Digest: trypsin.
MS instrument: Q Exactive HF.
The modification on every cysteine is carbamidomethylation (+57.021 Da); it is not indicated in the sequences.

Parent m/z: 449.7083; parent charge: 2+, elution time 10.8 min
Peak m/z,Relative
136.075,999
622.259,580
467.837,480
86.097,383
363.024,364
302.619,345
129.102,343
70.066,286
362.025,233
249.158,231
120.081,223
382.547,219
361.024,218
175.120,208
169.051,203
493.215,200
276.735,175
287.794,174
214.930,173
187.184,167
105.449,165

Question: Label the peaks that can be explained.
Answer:
- 175.120: y1
- 493.215: y4
- 622.259: y5
- 249.158: a2
- 86.097: imm(L/I)
- 136.075: imm(Y)

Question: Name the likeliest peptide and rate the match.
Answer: YLECSAR (high, 95%)

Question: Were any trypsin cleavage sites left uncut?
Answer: Count: 0.